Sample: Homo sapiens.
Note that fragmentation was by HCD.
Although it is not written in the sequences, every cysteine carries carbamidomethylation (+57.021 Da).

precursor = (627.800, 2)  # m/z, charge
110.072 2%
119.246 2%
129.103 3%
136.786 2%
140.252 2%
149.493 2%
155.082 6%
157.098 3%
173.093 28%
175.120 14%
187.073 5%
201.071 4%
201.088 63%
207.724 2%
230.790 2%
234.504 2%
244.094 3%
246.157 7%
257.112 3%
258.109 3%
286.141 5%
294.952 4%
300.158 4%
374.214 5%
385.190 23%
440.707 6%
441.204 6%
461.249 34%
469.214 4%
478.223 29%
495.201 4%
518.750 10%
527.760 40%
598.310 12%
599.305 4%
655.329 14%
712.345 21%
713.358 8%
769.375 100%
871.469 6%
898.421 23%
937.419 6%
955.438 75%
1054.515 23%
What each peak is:
175.120 y1+ +R
246.157 y2+ +A
374.214 y3+ +Q
461.249 y4+ +S
598.310 y5+ +H
655.329 y6+ +G
712.345 y7+ +G
769.375 y8+ +G
385.190 y8++
898.421 y9+ +E
955.438 y10+ +G
478.223 y10++
1054.515 y11+ +V
527.760 y11++
201.088 b2+ +AE
300.158 b3+ +V
440.707 y9-H2O++
441.204 y9-NH3++
937.419 y10-H2O+
469.214 y10-H2O++
518.750 y11-H2O++
173.093 a2+
129.103 internal VG-CO
157.098 internal VG
187.073 internal GE
244.094 internal GEG
286.141 internal EVG
110.072 immonium H
Sequence: AEVGEGGGHSQAR
Match probability: 99%
Molecular formula: C49H79N19O20 | Theoretical neutral mass: 1253.5749 Da | Share of listed intensity explained: 91% | Protein's organism: Homo sapiens | Precursor neutral mass: 1253.585 Da | Residues whose order the peaks leave open: A1-E2